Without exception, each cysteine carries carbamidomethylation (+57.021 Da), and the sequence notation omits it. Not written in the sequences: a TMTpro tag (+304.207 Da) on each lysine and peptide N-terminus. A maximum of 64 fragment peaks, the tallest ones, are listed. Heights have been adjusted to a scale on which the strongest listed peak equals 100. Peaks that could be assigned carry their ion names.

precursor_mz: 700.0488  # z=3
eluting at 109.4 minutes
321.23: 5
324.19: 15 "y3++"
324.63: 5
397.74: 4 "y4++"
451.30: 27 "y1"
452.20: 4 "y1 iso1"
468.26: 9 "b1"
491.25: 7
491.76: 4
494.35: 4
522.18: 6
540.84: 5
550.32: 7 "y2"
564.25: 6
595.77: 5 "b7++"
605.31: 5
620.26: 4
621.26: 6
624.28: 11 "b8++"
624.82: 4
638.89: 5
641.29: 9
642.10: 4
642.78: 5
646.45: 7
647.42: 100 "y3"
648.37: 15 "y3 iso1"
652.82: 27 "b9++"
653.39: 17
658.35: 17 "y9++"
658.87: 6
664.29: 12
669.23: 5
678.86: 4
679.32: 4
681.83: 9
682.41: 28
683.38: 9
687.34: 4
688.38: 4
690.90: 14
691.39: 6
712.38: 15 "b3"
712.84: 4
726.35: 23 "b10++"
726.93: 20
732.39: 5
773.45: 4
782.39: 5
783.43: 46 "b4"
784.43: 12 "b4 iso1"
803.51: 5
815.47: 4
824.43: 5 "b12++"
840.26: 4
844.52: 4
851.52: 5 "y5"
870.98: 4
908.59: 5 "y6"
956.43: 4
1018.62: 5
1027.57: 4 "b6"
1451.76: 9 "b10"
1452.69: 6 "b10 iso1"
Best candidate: YPFAPM(ox)YGGFPVK [0.99]
Modifications: oxidation on M6 | Chemical formula: C90[13C]14H150N16[15N]4O23S | Theoretical neutral mass: 2097.1255 Da | Error: -0.4 ppm | Explained intensity: 57% | Neutral mass: 2097.125 Da

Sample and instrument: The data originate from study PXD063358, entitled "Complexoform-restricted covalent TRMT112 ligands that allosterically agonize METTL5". This sample is of Homo sapiens origin. Sample conditions: strain: Ramos; material: cells; extract: streptavidin enrichment of probe-labelled proteins (protein-directed ABPP); method: TMT multiplex, MS3, Orbitrap; multiplexed conditions: DMSO or competitors FWG-1A, FWG-1B, FWG-2A, FWG-2B (50 µM, 3 h) followed by alkyne probes FWG-3A, FWG-3B, FWG-4A, FWG-4B (10 µM, 1 h); fraction: 01. The protease used was trypsin. The fragmentation method was CID. Expect fragment mass errors of up to 0.5 m/z.